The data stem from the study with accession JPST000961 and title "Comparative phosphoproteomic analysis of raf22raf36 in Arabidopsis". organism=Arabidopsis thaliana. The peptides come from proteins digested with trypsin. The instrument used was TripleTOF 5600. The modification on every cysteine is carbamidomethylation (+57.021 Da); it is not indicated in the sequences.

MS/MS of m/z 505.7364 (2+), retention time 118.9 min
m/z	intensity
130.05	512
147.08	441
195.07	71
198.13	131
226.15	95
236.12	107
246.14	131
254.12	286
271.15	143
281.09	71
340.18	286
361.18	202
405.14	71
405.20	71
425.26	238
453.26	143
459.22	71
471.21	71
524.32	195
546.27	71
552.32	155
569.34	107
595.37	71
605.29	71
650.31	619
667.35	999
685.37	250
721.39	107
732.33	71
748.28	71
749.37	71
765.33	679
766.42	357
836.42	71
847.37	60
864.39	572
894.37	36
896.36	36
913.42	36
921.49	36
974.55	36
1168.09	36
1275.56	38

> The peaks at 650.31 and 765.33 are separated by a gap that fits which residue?
Measured gap 115.02 versus residue mass 115.03: a match to aspartate (D).

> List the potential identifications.
NRS[+79.9663]LVDVQ [99%]

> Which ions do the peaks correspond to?
y1 (147.08), y2 (246.14), y3 (361.18), b2 (271.15), b5 (650.31), b6 (765.33), b7 (864.39), y1-NH3 (130.05), b2-NH3 (254.12), b3-H3PO4 (340.18), b4-H3PO4 (453.26), b5-H3PO4 (552.32), b6-H3PO4 (667.35), b7-H3PO4 (766.42), b7-NH3 (847.37)

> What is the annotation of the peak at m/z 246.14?
The peak at m/z 246.14 is the ion y2, which here means the last 2 residues (VQ), charge 1+.